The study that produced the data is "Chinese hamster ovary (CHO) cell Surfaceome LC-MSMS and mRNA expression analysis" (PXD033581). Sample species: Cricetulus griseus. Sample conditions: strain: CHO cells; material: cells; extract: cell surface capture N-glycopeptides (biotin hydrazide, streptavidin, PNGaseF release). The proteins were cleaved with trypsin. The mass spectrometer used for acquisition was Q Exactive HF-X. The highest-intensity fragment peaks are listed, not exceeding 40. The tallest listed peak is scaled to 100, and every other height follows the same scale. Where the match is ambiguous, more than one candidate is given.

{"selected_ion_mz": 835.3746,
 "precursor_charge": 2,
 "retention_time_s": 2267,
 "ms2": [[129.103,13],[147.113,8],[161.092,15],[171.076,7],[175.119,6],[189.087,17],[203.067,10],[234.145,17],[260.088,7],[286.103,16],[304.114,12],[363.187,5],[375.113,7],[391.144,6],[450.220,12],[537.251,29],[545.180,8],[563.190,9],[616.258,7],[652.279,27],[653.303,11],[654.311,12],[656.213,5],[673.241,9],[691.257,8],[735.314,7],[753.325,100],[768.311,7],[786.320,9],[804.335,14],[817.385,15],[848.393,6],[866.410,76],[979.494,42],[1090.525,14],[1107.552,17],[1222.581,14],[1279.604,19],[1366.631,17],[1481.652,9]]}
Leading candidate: TSDSGDQLITN(deam)SSESK
Est. probability: 99%
Calculated mass: 1668.7326 Da; Precursor mass error: +1.2 ppm; Bond coverage: 14 of 15; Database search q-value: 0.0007
Peak annotations:
y1-H2O: 129.103
y1: 147.113
a2: 161.092
b2-H2O: 171.076
b2: 189.087
int SD: 203.067
y2: 234.145
int DSG: 260.088
b3-H2O: 286.103
b3: 304.114
y3: 363.187
int DSGD: 375.113
b4: 391.144
y4: 450.220
y5: 537.251
b6-H2O: 545.180
b6: 563.190
y6: 652.279
b7-H2O: 673.241
b7: 691.257
y7-H2O: 735.314
y7: 753.325
b8-H2O: 786.320
b8: 804.335
y8-H2O: 848.393
y8: 866.410
y9: 979.494
y10-NH3: 1090.525
y10: 1107.552
y11: 1222.581
y12: 1279.604
y13: 1366.631
y14: 1481.652